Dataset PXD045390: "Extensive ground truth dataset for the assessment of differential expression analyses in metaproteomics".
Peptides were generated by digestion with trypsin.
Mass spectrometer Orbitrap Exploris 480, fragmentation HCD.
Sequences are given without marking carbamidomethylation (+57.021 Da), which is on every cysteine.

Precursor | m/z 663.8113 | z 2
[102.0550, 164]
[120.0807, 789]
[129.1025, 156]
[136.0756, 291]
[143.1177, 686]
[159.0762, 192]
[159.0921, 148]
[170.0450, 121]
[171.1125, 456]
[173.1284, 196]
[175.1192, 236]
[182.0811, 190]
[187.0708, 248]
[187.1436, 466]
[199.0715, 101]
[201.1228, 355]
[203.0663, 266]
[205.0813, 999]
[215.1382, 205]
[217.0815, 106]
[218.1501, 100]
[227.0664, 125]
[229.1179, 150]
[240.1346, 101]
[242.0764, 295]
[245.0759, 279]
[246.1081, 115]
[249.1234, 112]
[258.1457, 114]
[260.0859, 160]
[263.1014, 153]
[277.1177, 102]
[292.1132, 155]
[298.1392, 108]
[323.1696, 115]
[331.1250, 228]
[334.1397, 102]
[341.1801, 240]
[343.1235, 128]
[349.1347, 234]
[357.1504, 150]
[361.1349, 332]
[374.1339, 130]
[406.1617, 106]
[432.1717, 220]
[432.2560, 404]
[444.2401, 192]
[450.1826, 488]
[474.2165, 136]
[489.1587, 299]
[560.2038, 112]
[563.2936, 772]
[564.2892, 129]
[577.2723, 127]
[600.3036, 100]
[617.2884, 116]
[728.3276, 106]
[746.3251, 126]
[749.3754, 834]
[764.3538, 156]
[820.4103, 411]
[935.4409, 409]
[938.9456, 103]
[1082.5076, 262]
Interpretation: GLSTFEELTGSDA - 90%
Modified residues: none | Calculated monoisotopic mass: 1325.5987 Da | Precursor mass error: +7.0 ppm | Matched intensity: 40% | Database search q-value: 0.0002
Ions assigned: imm(E) 102.0550, imm(F) 120.0807, a2 143.1177, b2 171.1125, y2-H2O 187.0708, y2 205.0813, b3-H2O 240.1346, int. GSD-H2O 242.0764, int. TGS 246.1081, b3 258.1457, int. GSD 260.0859, y3 292.1132, y4-H2O 331.1250, b4-H2O 341.1801, y4 349.1347, int. TGSD 361.1349, int. FEE 406.1617, y5-H2O 432.1717, y5 450.1826, b6-H2O 617.2884